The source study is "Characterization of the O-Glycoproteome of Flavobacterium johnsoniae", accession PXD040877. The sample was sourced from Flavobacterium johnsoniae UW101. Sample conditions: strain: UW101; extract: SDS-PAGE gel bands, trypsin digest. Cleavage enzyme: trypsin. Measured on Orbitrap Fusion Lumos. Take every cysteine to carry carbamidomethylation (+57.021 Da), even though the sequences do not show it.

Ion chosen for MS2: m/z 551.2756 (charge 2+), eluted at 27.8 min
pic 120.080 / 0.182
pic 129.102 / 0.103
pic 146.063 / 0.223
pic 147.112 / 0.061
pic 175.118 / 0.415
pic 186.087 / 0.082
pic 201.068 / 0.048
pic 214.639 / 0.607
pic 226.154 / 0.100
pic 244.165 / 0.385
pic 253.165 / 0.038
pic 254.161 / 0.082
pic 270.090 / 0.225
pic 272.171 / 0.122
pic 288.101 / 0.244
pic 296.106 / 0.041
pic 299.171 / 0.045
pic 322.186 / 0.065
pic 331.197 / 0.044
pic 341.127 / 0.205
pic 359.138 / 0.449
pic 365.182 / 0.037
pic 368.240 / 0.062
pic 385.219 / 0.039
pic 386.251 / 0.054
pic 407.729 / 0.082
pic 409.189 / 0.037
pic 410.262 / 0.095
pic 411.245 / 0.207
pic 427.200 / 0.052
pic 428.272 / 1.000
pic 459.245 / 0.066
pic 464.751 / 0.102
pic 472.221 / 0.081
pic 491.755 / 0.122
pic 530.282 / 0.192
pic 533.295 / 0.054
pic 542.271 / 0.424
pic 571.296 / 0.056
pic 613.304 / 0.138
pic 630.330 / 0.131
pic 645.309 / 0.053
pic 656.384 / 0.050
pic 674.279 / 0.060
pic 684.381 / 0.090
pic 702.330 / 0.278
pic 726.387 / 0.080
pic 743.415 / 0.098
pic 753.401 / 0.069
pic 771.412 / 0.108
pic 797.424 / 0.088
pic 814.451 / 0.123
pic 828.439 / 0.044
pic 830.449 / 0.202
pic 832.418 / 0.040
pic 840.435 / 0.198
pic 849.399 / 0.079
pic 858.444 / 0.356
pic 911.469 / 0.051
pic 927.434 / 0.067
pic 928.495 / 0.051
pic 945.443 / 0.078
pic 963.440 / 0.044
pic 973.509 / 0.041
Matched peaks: 175.118 -> y1, 428.272 -> y3, 630.330 -> y5, 743.415 -> y6, 814.451 -> y7, 407.729 -> y7²⁺, 928.495 -> y8, 464.751 -> y8²⁺, 288.101 -> b2, 359.138 -> b3, 472.221 -> b4, 674.279 -> b6, 927.434 -> b8, 410.262 -> y3-H2O, 411.245 -> y3-NH3, 613.304 -> y5-NH3, 726.387 -> y6-NH3, 797.424 -> y7-NH3, 911.469 -> y8-NH3, 270.090 -> b2-H2O, 341.127 -> b3-H2O, 146.063 -> a1, 542.271 -> parent-H2O²⁺, 186.087 -> int. NA, 254.161 -> int. PR, 299.171 -> int. NAL
Peptide: (+26.02)-M(+15.99)NALSDPRR (confidence 90%)
Mods: an acetaldehyde adduct on the N-terminus and oxidation on M1; Matched intensity: 53%; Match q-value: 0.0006; Neutral mass: 1100.537 Da; Order not fixed by the main ion series: S5-D6, P7-R8